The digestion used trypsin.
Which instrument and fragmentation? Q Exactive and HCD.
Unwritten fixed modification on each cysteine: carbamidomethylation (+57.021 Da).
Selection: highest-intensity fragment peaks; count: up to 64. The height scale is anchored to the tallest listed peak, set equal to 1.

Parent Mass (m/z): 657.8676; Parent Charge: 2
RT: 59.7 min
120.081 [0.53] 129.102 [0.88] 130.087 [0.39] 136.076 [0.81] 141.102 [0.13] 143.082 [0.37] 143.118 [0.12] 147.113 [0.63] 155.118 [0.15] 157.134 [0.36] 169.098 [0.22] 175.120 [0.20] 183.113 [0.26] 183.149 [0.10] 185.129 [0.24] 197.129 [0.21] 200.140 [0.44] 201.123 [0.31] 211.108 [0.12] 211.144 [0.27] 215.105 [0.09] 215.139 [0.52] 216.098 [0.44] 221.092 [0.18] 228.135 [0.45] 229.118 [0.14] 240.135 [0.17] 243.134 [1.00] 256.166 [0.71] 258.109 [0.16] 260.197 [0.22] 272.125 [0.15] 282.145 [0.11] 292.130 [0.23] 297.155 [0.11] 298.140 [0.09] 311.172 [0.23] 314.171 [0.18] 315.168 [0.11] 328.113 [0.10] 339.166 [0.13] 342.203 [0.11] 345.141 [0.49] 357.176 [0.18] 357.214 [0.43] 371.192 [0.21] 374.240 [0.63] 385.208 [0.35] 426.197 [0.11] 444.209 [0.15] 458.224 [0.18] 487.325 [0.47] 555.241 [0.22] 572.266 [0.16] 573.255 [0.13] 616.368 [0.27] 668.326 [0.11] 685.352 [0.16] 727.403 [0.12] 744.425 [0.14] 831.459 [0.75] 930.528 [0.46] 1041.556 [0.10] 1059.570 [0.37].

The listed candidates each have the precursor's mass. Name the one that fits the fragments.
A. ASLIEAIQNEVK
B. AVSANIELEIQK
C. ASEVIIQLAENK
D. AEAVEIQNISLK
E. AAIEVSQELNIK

Best fit: E

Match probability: 0.99
Annotation: {"129.102": "y1-H2O", "130.087": "y1-NH3", "143.082": "b2", "147.113": "y1", "256.166": "b3", "260.197": "y2", "297.155": "int(VSQ-H2O)", "314.171": "int(AIE)", "315.168": "int(VSQ)", "339.166": "int(ELN-H2O)", "342.203": "int(IEV)", "345.141": "int(SQE)", "357.176": "int(ELN)", "357.214": "y3-NH3", "371.192": "int(QEL)", "374.240": "y3", "385.208": "b4", "444.209": "int(EVSQ)", "458.224": "int(SQEL)", "487.325": "y4", "616.368": "y5", "727.403": "y6-NH3", "744.425": "y6", "831.459": "y7", "930.528": "y8", "1041.556": "y9-H2O", "1059.570": "y9"}